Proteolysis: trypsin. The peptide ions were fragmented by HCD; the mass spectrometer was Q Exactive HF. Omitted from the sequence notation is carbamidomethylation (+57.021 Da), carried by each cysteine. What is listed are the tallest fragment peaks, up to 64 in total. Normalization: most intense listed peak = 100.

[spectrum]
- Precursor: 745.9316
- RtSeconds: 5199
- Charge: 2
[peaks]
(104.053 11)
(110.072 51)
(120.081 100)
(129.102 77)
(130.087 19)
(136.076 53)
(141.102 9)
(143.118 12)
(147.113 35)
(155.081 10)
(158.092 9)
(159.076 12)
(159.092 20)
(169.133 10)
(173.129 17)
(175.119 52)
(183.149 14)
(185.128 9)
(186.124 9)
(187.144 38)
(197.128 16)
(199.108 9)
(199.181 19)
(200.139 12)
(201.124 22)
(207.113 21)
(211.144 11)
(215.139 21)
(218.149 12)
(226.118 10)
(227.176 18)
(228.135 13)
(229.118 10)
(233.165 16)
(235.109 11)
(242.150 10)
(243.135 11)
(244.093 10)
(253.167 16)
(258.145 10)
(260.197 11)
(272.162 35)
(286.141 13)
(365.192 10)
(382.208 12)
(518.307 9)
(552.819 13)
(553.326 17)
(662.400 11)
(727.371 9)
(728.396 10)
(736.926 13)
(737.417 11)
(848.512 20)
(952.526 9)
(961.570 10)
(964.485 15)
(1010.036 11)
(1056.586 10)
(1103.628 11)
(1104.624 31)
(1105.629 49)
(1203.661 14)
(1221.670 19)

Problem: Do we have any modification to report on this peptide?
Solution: No modification to report.

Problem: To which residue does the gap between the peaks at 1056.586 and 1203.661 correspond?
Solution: The observed gap, 147.075, agrees with the residue mass of phenylalanine (F), 147.068.

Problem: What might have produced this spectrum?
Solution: LREMLSVGLGFLR [0.99]

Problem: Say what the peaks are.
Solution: 175.119 -> y1, 662.400 -> y6, 848.512 -> y8, 1221.670 -> y11, 1056.586 -> b10, 1203.661 -> b11, 158.092 -> y1-NH3, 253.167 -> b2-NH3, 382.208 -> b3-NH3, 736.926 -> precursor-H2O²⁺, 737.417 -> precursor-NH3²⁺, 228.135 -> int(GLG), 104.053 -> M immonium, 120.081 -> F immonium

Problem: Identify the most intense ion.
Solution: m/z 120.081 is labelled F immonium, which refers to the immonium ion of phenylalanine.

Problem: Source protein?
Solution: Protein LYRIC (MTDH, Q86UE4), residues 21 to 33.

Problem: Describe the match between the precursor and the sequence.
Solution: theoretical_mz=745.9292; error=+3.2 ppm.

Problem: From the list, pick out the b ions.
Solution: b10 and b11.